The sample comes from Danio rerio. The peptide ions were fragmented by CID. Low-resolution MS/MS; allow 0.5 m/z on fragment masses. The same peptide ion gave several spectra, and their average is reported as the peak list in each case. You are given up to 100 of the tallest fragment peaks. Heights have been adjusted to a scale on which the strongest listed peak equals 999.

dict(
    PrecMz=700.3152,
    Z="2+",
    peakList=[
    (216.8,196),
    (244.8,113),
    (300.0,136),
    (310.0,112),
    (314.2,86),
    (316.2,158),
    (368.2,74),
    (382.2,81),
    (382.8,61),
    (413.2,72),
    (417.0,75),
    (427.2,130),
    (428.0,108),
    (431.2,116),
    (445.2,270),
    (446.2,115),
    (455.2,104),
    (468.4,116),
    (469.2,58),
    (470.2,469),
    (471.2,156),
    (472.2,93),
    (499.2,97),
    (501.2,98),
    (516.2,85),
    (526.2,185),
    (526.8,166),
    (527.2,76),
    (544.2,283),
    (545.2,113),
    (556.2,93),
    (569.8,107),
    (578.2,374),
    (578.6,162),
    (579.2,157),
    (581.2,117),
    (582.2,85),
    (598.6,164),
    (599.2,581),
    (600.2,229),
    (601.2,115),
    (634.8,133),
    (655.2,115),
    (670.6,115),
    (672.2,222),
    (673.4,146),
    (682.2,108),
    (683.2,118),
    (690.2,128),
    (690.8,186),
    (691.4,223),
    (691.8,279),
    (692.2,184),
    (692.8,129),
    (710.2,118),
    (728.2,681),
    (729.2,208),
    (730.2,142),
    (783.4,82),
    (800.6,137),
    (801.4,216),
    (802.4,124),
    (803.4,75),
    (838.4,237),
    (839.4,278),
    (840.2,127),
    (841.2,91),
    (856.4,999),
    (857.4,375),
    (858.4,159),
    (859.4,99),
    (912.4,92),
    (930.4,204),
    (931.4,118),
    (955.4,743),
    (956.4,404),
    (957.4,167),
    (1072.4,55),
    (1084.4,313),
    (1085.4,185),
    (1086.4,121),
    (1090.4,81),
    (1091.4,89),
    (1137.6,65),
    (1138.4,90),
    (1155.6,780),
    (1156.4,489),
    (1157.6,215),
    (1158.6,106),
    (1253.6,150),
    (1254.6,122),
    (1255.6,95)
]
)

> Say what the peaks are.
470.2 [y3], 599.2 [y4], 728.2 [y5], 856.4 [y6], 955.4 [y7], 1084.4 [y8], 1155.6 [y9], 578.2 [y9²⁺], 634.8 [y10²⁺], 316.2 [b3], 445.2 [b4], 544.2 [b5], 801.4 [b7], 930.4 [b8], 1090.4 [b9], 1253.6 [b10], 581.2 [y4-H2O], 1137.6 [y9-H2O], 427.2 [b4-H2O], 526.2 [b5-H2O], 783.4 [b7-H2O], 912.4 [b8-H2O], 1072.4 [b9-H2O], 691.4 [parent-H2O²⁺], 471.2 [y3 13C], 545.2 [b5 13C], 600.2 [y4 13C], 729.2 [y5 13C], 802.4 [b7 13C], 857.4 [y6 13C], 931.4 [b8 13C], 956.4 [y7 13C], 1085.4 [y8 13C], 1156.4 [y9 13C], 1254.6 [b10 13C]

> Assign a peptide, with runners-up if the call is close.
MIAEVQEEC(cam)YK
Confidence in the match: 0.99

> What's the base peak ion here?
The identity of the m/z 856.4 peak is y6: the last 6 residues (QEECYK), charge 1+.

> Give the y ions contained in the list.
y3, y4, y5, y6, y7, y8, y9 and y10.

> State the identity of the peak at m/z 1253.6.
At m/z 1253.6 the ion is b10, which denotes the first 10 residues (MIAEVQEECY), charge 1+.